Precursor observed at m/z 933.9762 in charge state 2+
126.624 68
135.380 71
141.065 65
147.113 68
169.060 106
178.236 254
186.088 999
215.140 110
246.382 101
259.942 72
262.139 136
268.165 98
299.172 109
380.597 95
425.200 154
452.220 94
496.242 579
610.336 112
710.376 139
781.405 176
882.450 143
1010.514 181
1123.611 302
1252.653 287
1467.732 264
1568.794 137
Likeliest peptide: ANITSQELQTATIAYDK
Est. probability: 99%
PTMs: none
Molecular formula: C80H131N21O30
Matched intensity: 79%
Bond coverage: 13 of 16
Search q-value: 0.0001
Stretches of unproven order: A1-N2, S5-Q6, T12-I13
Identified fragments: 186.088 (b2), 496.242 (y4), 1123.611 (y10), 1252.653 (y11), 1467.732 (y13), 1010.514 (y9), 781.405 (y7), 425.200 (y3), 882.450 (y8), 710.376 (y6), 1568.794 (y14), 262.139 (y2), 215.140 (int IT), 299.172 (b3), 169.060 (b2-NH3), 147.113 (y1)

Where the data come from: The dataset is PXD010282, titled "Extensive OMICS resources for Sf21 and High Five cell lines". The study covers Spodoptera frugiperda and Trichoplusia ni. Conditions of this sample: strain: High Five; material: cells; extract: tryptic peptides, high pH reversed-phase prefractionated; method: MaxQuant Andromeda peak list, HCD FTMS. Proteolysis: trypsin. Note that fragments of known charge are reported as if singly charged.